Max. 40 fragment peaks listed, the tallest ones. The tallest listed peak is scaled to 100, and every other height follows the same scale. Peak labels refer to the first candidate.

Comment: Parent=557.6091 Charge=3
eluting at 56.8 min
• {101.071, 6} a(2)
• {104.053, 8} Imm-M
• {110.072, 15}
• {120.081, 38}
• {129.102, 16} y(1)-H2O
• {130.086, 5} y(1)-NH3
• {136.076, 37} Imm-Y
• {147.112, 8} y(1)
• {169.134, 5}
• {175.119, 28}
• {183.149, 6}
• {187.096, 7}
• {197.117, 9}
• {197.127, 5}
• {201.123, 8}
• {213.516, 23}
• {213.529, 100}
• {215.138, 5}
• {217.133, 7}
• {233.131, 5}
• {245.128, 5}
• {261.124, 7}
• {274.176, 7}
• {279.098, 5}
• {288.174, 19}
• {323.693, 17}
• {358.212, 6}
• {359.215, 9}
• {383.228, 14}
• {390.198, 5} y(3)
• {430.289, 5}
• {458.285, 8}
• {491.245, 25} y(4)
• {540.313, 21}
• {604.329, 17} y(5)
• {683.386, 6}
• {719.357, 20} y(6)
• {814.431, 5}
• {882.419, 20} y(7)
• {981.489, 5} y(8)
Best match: GAMGIM[+15.9949]LVYDITNEK (0.55); GAM[+15.9949]GIMLVYDITNEK (0.45)
Observed mass: 1669.805 Da

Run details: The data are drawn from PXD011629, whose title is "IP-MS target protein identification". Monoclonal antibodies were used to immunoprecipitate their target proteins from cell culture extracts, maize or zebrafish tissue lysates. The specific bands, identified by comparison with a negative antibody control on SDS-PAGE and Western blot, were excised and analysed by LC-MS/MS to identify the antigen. Conditions of this sample: material: SDS-PAGE gel band of immunoprecipitate; treatment: immunoprecipitation with monoclonal antibody; extract: antibody pull-down, in-gel digest. The digest was prepared with trypsin. MS/MS fragmentation: HCD.